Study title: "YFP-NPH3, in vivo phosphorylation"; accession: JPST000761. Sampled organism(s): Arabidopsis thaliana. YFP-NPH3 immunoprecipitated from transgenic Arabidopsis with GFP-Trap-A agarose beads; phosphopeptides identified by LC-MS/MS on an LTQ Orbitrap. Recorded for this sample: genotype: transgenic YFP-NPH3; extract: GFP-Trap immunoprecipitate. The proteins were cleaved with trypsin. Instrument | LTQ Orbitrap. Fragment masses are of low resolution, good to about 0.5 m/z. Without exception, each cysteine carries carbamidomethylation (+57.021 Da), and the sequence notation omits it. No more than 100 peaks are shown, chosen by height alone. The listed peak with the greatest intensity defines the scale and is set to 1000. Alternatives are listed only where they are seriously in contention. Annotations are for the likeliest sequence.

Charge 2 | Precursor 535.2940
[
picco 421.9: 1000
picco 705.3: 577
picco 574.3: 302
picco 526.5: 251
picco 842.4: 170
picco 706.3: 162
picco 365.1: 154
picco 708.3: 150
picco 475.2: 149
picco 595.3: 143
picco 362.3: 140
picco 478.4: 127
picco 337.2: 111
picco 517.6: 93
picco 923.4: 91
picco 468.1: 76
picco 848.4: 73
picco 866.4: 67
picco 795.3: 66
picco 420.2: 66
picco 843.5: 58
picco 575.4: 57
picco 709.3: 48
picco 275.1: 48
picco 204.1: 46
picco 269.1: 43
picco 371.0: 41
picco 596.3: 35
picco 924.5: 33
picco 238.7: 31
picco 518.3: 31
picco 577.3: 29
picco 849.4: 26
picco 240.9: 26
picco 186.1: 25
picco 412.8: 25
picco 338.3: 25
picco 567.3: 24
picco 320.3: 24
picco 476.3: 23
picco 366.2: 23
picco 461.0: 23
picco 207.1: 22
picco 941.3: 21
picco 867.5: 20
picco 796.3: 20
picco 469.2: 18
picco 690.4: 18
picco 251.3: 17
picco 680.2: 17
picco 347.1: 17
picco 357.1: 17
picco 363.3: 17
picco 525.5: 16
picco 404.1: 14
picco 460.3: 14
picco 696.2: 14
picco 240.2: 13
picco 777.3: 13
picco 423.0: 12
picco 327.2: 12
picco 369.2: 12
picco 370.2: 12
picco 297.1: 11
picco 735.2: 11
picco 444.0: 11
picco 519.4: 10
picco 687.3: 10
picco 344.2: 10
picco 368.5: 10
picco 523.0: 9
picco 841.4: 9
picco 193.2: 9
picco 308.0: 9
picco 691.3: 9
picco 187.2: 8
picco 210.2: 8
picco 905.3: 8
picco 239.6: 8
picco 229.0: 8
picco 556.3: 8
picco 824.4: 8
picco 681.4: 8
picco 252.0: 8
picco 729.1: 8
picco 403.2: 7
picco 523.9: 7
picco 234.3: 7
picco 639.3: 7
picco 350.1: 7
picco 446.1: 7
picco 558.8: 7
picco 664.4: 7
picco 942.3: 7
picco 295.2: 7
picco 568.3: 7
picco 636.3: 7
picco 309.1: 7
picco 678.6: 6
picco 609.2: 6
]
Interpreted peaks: 204.1 is y2 +GK, 275.1 is y3 +A, 362.3 is y4 +S, 475.2 is y5 +L, 574.3 is y6 +V, 705.3 is y7 +M, 842.4 is y8 +H, 421.9 is y8²⁺, 478.4 is y9²⁺ +L, 365.1 is b4, 595.3 is b6 +MV, 708.3 is b7 +L, 795.3 is b8 +S, 866.4 is b9 +A, 923.4 is b10 +G, 186.1 is y2-H2O, 577.3 is b6-H2O, 848.4 is b9-H2O, 337.2 is a4, 468.1 is a5, 567.3 is a6, 526.5 is precursor-H2O²⁺, 363.3 is y4 13C, 366.2 is b4 13C, 476.3 is y5 13C, 575.4 is y6 13C, 596.3 is b6 13C, 706.3 is y7 13C, 709.3 is b7 13C, 796.3 is b8 13C, 843.5 is y8 13C, 849.4 is b9-H2O 13C, 867.5 is b9 13C, 924.5 is b10 13C
Best candidate: GGLHMVLSAGK
Confidence in the match: high, 99%
Competing matches: none close
Mods: none | Theoretical neutral mass: 1068.5750 Da | Explained intensity: 81% | Observed mass: 1068.573 Da